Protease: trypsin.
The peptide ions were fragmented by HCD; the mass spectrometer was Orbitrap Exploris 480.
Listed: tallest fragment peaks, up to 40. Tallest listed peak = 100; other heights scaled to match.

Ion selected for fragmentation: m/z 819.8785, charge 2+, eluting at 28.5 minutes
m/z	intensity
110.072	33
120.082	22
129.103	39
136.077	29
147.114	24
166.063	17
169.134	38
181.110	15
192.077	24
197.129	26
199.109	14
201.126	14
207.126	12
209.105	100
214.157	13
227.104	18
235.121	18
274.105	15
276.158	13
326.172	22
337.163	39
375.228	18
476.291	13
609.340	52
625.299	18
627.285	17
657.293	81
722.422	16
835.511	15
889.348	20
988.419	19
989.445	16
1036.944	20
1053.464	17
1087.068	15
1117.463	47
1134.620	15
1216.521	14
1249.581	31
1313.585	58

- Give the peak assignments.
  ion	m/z
y1	147.114
y2	276.158
y5	627.285
y7	889.348
y8	988.419
y9	1117.463
y10	1216.521
y11	1313.585
y11^2	657.293
b2	227.104
b3	326.172
y1-H2O	129.103
y9-CH4SO	1053.464
y11-CH4SO	1249.581
y11-CH4SO^2	625.299
a2	199.109
immonium Y	136.077

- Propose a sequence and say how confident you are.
  EPVPVEVM(ox)DMYGEK
P(correct): 95%